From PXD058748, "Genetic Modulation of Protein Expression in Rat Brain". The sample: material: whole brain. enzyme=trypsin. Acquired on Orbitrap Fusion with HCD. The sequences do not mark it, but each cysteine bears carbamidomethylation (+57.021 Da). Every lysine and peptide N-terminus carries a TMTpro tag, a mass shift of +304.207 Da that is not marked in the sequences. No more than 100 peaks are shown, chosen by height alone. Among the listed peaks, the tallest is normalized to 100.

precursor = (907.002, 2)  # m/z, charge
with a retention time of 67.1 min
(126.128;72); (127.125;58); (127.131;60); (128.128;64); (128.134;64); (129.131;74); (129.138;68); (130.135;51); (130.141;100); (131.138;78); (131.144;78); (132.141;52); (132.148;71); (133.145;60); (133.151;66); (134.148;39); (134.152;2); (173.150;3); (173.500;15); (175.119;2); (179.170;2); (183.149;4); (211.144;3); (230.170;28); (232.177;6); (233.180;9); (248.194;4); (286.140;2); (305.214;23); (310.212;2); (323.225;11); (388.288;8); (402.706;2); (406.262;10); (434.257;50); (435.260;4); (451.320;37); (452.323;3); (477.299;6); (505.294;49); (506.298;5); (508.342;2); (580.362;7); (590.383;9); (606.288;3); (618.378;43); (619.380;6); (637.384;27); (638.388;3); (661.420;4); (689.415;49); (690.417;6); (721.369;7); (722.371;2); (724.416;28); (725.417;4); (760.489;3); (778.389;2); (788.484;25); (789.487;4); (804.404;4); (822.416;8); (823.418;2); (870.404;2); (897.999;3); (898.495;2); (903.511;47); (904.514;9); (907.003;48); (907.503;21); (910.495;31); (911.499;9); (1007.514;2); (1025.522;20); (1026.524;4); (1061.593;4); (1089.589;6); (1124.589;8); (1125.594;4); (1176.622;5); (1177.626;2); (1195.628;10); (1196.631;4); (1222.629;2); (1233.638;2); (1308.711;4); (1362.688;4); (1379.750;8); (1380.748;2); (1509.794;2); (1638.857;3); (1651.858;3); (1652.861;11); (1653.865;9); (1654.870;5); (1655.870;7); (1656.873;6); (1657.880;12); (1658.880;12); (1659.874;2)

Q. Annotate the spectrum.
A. 451.320 = y1 +K | 580.362 = y2 +E | 637.384 = y3 +G | 724.416 = y4 +S | 910.495 = y5 +W | 1025.522 = y6 +D | 1124.589 = y7 +V | 1195.628 = y8 +A | 1308.711 = y9 +L | 1379.750 = y10 +A | 434.257 = b1 +E | 505.294 = b2 +A | 618.378 = b3 +L | 689.415 = b4 +A | 788.484 = b5 +V | 903.511 = b6 +D | 1089.589 = b7 +W | 1176.622 = b8 +S | 1233.638 = b9 +G | 1362.688 = b10 +E | 1007.514 = y6-H2O | 406.262 = a1 | 477.299 = a2 | 590.383 = a3 | 661.420 = a4 | 760.489 = a5 | 1061.593 = a7 | 897.999 = precursor-H2O++ | 907.003 = precursor++ | 286.140 = int. AVD | 305.214 = tag ion | 126.128 = reporter | 127.125 = reporter | 127.131 = reporter | 128.128 = reporter | 128.134 = reporter | 129.131 = reporter | 129.138 = reporter | 130.135 = reporter | 130.141 = reporter | 131.138 = reporter | 131.144 = reporter | 132.141 = reporter | 132.148 = reporter | 133.145 = reporter | 133.151 = reporter | 134.148 = reporter | 134.152 = reporter | 435.260 = b1 isotope | 452.323 = y1 isotope | 506.298 = b2 isotope | 619.380 = b3 isotope | 638.388 = y3 isotope | 690.417 = b4 isotope | 725.417 = y4 isotope | 789.487 = b5 isotope | 898.495 = precursor-H2O++ isotope | 904.514 = b6 isotope | 907.503 = precursor++ isotope | 911.499 = y5 isotope | 1026.524 = y6 isotope | 1125.594 = y7 isotope | 1177.626 = b8 isotope | 1196.631 = y8 isotope | 1380.748 = y10 isotope

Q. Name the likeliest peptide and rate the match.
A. {"EALAVDWSGEK": 0.99}

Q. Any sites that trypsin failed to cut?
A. Missed cleavages: none.

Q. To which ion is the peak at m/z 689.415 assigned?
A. The ion b4 accounts for m/z 689.415: the first 4 residues (EALA), charge 1+.